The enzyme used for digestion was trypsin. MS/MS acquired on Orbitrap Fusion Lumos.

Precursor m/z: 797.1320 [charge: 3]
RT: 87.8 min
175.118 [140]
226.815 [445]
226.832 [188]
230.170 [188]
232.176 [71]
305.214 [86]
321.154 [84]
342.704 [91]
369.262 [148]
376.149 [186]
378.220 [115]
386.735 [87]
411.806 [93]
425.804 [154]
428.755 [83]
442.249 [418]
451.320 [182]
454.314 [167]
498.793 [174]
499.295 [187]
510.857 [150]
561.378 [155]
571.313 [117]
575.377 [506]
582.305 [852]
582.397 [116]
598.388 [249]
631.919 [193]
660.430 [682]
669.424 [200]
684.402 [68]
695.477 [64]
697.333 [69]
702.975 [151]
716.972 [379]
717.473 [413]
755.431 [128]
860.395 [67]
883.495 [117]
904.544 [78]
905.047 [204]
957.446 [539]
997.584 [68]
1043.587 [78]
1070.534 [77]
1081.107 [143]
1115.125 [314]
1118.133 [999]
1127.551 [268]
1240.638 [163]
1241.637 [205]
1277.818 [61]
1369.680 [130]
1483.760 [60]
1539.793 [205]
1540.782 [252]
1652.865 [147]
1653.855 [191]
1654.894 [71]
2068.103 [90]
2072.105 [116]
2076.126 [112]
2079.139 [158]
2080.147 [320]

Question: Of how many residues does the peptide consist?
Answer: It contains 15 residues.

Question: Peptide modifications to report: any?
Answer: Yes, specifically a TMTpro tag on the N-terminus and a TMTpro tag on K1.

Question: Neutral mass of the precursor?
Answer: 2388.374 Da [(m/z − 1.00728) × 3].

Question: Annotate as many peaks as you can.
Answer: 175.118 (y1), 582.305 (y4), 697.333 (y5), 860.395 (y6), 957.446 (y7), 1070.534 (y8), 1127.551 (y9), 1240.638 (y10), 1369.680 (y11), 1539.793 (y13), 1652.865 (y14), 369.262 (b1^2), 425.804 (b2^2), 454.314 (b3^2), 510.857 (b4^2), 575.377 (b5^2), 631.919 (b6^2), 660.430 (b7^2), 716.972 (b8^2), 904.544 (b11^2), 321.154 (y2-NH3), 376.149 (int PYD), 305.214 (intact tag), 717.473 (b8^2 iso1), 1241.637 (y10 iso1), 1653.855 (y14 iso1)

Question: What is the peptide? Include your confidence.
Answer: [+304.2071]-K[+304.2071]IGLELGLPYDMLYR 99%

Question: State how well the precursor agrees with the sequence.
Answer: A theoretical m/z of 797.1318 puts the error at +0.2 ppm.

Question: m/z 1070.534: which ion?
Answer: The ion at m/z 1070.534 is y8, corresponding to the last 8 residues (LPYDMLYR), charge 1+.

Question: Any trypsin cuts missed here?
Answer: It contains 1, located after K1.